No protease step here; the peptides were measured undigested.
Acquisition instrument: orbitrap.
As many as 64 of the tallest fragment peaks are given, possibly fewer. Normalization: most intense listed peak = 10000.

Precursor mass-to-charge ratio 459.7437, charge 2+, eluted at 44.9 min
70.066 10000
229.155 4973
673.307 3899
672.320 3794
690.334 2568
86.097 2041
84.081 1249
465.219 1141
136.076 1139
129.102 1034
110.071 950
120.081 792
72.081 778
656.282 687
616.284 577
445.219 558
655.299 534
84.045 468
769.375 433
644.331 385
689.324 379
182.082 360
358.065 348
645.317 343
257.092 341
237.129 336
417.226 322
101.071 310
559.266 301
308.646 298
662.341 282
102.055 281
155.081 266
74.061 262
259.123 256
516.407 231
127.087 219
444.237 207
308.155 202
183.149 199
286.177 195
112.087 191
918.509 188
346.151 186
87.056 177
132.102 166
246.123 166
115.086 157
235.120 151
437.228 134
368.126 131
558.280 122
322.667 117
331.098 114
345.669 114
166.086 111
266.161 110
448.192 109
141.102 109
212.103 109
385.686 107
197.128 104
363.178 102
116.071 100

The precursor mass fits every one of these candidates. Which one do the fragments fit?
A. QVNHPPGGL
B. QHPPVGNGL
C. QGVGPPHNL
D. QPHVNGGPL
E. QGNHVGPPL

D
Looking at matched b and y ions, we get 1 for A, 2 for B, 1 for C, 6 for D and 4 for E.

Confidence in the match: almost certain, 99%
Fragment ions:
70.07: immonium P
72.08: immonium V
84.05: immonium Q-NH3
86.10: immonium L/I
87.06: immonium N
101.07: a1
110.07: immonium H
127.09: int. GP-CO
132.10: y1
155.08: int. GP
212.10: int. GGP
229.16: y2
235.12: int. PH
286.18: y3
308.16: b6-H2O++
308.65: b6-NH3++
345.67: b7++
346.15: b3-NH3
363.18: b3
385.69: b8-NH3++
444.24: b4-H2O
445.22: b4-NH3
558.28: b5-H2O
559.27: b5-NH3
616.28: b6-NH3
662.34: a7
672.32: b7-H2O
673.31: b7-NH3
690.33: b7
769.38: b8-H2O